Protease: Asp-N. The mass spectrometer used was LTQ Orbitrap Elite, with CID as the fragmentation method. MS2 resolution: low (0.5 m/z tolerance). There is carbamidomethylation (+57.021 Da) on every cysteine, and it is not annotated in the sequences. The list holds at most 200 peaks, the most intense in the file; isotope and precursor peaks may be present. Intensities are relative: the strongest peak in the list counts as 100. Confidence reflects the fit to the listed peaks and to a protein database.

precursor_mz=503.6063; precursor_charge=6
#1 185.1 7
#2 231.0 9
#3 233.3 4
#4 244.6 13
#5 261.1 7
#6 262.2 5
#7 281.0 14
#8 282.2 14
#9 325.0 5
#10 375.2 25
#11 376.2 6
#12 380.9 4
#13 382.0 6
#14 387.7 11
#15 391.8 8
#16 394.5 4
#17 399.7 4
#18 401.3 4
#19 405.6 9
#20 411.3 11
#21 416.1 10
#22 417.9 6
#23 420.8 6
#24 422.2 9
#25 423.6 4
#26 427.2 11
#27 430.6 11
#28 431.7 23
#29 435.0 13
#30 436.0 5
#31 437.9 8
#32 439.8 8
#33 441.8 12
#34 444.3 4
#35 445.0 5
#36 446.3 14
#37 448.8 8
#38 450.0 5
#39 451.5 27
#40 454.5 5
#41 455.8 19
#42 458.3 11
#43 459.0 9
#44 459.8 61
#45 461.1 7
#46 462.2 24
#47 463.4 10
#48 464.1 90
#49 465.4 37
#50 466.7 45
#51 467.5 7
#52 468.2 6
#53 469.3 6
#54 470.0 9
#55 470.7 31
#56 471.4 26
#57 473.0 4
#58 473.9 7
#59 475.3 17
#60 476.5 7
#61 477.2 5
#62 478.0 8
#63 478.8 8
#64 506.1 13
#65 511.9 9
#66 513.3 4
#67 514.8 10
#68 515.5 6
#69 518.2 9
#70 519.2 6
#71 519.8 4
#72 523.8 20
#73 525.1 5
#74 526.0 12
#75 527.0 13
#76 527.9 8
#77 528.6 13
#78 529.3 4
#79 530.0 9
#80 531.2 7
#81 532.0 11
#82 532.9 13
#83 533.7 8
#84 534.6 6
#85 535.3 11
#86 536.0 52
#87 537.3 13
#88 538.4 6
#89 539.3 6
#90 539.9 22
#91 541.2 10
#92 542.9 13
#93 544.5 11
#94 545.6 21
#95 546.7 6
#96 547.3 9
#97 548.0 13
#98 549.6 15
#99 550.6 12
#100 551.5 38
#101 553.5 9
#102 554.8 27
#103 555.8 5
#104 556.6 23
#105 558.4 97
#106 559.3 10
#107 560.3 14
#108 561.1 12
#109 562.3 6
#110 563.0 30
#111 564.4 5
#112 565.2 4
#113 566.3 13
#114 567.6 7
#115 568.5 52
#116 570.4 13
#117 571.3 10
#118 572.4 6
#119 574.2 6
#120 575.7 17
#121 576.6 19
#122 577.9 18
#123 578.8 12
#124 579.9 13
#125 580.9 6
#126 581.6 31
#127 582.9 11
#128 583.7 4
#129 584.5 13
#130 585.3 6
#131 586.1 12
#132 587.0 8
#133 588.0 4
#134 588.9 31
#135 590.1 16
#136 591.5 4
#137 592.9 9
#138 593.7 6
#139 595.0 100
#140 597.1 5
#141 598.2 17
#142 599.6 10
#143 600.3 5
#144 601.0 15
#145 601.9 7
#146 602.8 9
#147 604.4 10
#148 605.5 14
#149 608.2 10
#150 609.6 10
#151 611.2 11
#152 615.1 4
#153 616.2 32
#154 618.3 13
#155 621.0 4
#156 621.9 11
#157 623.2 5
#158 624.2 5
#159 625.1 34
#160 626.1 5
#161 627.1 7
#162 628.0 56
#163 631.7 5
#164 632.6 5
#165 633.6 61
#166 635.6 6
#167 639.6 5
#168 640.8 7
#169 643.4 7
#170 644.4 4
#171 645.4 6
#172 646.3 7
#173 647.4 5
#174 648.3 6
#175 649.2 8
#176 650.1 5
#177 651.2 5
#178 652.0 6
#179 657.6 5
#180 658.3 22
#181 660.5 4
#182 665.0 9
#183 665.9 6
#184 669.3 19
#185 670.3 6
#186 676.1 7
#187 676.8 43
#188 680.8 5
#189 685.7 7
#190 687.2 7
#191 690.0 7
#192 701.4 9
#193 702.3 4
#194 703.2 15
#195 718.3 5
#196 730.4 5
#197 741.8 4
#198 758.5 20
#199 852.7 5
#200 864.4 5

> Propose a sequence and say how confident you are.
DDLSKRTQELKSTYYSERLSKLLRS (99%)

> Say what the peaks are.
mz,ion
231.0,b2
375.2,y3
376.2,y3 13C
551.5,y9^2+
568.5,y14^3+
595.0,y10^2+
616.2,y5
701.4,b12^2+

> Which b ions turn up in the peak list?
b2 and b12.

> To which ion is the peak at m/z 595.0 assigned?
The signal at m/z 595.0 is annotated y10^2+: the last 10 residues (SERLSKLLRS), charge 2+.